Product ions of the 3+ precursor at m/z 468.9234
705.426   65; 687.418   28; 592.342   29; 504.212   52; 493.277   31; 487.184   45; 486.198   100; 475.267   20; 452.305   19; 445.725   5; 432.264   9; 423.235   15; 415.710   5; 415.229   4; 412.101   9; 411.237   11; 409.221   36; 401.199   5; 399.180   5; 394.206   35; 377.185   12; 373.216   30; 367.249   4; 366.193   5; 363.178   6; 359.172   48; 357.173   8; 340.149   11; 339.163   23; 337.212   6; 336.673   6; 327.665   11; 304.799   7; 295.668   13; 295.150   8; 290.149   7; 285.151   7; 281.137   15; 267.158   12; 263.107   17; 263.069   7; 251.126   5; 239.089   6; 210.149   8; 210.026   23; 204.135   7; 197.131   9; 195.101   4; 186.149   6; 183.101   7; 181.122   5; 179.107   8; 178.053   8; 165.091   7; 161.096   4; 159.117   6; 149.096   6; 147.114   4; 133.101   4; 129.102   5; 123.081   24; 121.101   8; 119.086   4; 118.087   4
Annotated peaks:
- y1 +K, 147.114
- y2 +G, 204.135
- y3 +W(kyn), 394.206
- y4 +V, 493.277
- y5 +V, 592.342
- y6 +L, 705.426
- b3 +QLD, 357.173
- b4 +M(ox), 504.212
- y1-H2O, 129.102
- y3-NH3, 377.185
- y4-H2O, 475.267
- b3-H2O, 339.163
- b3-NH3, 340.149
- b4-H2O, 486.198
- b4-NH3, 487.184
- internal DM(ox), 263.069
- internal VW(kyn), 290.149
Proposed peptides: {"QLDM(ox)PVLVVW(kyn)GK": "90%"}
PTMs: oxidation on M4 and oxidation to kynurenine on W10
Elemental formula: C64H105N15O18S
Backbone bonds with an ion: 8 of 11
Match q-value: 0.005

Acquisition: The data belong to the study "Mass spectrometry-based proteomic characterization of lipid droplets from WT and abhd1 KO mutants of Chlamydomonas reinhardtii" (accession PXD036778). The origin of the sample is Chlamydomonas reinhardtii. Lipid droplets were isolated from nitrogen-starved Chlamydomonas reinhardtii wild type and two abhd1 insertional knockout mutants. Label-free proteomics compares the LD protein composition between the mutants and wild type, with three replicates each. Lipid droplets isolated by sucrose gradient flotation from French-press lysed N-starved cells, detergent and salt washed, trypsin digested, nanoLC-MS/MS on Q Exactive HF, label-free. Proteins were digested with trypsin. Recorded on Q Exactive HF.